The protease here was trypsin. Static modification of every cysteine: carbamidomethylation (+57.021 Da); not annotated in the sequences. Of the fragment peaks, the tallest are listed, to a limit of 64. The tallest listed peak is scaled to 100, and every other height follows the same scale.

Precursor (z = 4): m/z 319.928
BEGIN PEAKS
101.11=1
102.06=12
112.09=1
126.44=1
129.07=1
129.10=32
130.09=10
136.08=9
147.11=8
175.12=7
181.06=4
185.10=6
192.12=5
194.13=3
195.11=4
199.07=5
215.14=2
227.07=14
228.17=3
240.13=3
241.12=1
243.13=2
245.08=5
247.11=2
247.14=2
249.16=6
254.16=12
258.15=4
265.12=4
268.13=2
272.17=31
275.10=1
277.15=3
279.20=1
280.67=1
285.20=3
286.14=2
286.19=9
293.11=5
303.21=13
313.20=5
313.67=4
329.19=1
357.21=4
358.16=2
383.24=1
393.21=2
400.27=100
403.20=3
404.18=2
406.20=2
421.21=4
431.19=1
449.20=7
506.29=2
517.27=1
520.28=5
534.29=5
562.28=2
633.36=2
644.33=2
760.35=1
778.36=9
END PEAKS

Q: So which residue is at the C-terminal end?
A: Lysine [K].

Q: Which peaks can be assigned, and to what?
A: 101.11 (immonium K), 102.06 (immonium E), 112.09 (immonium R-NH3), 129.10 (y1-H2O), 130.09 (y1-NH3), 136.08 (immonium Y), 147.11 (y1), 192.12 (y3-NH3^2), 215.14 (internal IE-CO), 227.07 (internal ED-H2O), 228.17 (b2), 240.13 (internal KE-H2O), 243.13 (internal IE), 245.08 (internal ED), 249.16 (internal YI-CO), 254.16 (internal PR), 258.15 (internal KE), 265.12 (internal EY-CO), 275.10 (internal EY-H2O), 277.15 (internal YI), 285.20 (y2-H2O), 286.19 (y2-NH3), 293.11 (internal EY), 303.21 (y2), 313.67 (y5-H2O^2), 357.21 (b3), 358.16 (internal IED), 383.24 (y3-NH3), 393.21 (y9^3), 400.27 (y3), 403.20 (internal KEY-H2O), 406.20 (internal EYI), 421.21 (internal KEY), 520.28 (b4), 534.29 (internal KEYI), 633.36 (b5), 644.33 (y5)

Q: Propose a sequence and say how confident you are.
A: VKEYIEDPRK - almost certain